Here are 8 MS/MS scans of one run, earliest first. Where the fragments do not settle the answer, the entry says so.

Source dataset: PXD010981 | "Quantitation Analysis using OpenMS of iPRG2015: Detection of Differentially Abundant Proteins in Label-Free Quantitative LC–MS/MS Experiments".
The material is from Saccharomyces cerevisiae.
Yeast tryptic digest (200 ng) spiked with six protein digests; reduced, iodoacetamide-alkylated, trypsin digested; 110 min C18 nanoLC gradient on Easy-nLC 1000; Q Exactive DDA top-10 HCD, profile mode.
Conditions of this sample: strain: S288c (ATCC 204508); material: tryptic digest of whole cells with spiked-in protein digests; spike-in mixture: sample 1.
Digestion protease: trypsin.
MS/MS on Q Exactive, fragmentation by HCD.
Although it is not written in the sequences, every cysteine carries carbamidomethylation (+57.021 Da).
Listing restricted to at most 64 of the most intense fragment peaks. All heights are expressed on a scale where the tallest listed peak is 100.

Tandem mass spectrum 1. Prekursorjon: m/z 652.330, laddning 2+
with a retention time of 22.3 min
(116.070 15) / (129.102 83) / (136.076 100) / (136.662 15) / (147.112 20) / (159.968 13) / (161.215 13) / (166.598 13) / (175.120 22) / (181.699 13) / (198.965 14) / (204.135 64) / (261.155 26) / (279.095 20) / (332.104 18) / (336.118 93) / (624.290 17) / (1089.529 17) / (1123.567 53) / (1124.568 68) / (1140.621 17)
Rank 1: none found

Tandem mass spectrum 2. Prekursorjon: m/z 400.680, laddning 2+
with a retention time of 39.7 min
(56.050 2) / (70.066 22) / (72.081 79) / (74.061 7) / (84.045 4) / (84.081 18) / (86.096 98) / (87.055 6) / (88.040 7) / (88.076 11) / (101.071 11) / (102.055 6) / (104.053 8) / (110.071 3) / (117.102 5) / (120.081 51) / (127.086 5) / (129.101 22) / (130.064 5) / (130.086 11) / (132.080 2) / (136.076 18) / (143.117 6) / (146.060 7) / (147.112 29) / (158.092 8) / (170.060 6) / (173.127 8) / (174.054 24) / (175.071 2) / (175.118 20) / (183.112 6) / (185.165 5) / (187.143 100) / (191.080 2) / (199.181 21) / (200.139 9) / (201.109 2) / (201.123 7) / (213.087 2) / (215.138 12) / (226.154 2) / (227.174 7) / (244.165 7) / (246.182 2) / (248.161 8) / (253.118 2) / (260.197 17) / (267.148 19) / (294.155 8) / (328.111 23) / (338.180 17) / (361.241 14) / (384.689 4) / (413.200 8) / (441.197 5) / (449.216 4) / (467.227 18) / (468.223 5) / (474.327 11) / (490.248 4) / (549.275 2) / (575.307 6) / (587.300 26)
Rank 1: no confident match

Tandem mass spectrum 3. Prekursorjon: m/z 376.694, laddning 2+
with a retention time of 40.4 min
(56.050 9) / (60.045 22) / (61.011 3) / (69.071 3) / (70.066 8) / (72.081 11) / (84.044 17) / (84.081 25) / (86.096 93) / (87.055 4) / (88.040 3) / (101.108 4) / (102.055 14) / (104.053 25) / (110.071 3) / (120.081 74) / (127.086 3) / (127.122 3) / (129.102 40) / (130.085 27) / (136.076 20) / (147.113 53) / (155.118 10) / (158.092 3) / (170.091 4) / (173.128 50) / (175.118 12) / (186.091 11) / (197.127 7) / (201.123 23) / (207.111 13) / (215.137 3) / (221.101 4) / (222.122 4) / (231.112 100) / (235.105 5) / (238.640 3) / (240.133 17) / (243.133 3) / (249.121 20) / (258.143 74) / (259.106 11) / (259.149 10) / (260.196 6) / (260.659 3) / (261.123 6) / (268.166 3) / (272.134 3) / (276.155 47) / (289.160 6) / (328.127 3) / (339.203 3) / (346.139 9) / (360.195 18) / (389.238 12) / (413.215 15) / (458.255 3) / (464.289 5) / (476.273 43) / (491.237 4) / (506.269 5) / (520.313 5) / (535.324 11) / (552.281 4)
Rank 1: no peptide assigned

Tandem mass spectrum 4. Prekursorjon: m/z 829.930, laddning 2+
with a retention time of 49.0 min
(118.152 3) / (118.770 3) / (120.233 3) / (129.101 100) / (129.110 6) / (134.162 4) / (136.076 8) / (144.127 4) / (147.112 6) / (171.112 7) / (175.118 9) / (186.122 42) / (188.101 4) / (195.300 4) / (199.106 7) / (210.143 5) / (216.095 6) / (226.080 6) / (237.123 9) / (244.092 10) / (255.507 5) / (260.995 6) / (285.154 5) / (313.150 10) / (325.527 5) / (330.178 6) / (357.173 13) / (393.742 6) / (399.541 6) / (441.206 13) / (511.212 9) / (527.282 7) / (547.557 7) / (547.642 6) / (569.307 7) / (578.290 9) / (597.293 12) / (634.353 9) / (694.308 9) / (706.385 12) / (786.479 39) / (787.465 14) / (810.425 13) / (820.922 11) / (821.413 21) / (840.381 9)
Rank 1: unidentified

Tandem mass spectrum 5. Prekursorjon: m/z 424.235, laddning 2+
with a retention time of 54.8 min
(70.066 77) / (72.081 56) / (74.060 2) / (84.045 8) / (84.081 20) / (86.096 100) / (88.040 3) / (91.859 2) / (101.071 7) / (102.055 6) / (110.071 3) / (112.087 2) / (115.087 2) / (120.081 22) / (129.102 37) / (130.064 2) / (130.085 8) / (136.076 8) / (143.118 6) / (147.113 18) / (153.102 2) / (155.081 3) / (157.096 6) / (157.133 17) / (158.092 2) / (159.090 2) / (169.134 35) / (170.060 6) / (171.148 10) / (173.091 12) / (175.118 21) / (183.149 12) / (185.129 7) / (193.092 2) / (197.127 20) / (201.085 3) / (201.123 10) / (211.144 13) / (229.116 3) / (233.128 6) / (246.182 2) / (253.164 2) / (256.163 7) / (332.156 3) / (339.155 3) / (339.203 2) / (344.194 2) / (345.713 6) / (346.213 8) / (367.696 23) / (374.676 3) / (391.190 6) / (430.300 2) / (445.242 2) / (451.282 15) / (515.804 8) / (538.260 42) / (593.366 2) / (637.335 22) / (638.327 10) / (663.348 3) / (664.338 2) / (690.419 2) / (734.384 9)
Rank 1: LPVFTDR
Match probability: 65%
Lower-ranked matches: LPVNYNK (confidence 10%)
The fragments do not clearly separate these candidates.
Peak labels for the leading candidate: 86.096 -> imm. L/I; 70.066 -> imm. P; 72.081 -> imm. V; 538.260 -> y4; 169.134 -> internal-PV-CO; 367.696 -> y6++; 637.335 -> y5; 120.081 -> imm. F; 175.118 -> y1; 197.127 -> internal-PV; 211.144 -> b2; 183.149 -> a2; 734.384 -> y6; 391.190 -> y3; 88.040 -> imm. D; 445.242 -> internal-PVFT; 74.060 -> imm. T; 112.087 -> imm. R-NH3; 158.092 -> y1-NH3

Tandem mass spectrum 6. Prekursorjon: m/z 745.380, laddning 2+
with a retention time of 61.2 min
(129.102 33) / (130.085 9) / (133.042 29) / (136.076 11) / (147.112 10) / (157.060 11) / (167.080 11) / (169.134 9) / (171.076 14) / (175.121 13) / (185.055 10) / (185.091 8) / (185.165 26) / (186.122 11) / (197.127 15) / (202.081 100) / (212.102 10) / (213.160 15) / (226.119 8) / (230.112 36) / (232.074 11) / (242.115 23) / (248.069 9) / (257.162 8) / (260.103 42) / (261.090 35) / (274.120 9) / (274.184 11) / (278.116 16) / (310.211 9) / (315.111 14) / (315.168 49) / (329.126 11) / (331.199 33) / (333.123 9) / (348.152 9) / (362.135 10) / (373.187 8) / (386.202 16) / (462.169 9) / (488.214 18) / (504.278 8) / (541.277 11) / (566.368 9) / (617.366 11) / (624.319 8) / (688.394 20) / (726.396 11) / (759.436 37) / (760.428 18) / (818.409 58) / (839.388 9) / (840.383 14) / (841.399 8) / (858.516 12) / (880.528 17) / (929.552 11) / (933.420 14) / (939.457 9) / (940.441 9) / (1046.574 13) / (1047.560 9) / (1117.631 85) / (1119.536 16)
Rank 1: no reliable match

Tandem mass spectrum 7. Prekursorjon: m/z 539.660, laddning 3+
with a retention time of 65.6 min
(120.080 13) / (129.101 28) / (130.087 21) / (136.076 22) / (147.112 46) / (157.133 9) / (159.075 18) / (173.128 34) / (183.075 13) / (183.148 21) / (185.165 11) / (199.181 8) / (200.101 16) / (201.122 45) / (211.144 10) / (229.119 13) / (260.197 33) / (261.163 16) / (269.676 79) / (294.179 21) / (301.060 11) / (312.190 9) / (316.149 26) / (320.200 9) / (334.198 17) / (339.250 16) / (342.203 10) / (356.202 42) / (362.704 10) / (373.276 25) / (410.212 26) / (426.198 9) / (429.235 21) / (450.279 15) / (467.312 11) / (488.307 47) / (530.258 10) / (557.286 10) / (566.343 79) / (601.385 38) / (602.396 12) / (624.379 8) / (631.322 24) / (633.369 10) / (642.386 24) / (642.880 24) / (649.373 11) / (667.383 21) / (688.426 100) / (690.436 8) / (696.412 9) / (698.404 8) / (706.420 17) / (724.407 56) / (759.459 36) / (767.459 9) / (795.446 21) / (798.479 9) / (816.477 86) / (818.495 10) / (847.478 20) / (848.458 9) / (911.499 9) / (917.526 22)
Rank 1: unidentified

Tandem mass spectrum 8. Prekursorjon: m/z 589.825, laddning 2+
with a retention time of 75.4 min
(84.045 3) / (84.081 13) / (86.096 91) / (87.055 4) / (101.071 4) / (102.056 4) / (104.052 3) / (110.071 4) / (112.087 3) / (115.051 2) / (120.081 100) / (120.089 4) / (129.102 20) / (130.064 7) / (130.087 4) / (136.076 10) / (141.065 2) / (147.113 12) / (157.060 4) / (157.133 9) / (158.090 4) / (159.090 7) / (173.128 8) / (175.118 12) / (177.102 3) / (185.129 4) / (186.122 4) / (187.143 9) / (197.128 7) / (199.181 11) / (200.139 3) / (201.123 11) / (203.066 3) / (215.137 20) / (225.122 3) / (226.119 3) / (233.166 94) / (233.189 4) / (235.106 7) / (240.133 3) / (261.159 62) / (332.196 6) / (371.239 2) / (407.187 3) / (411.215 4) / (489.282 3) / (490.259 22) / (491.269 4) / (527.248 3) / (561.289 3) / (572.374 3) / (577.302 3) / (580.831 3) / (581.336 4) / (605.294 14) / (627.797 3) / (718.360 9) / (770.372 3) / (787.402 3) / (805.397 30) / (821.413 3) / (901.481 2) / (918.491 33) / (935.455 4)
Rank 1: unidentified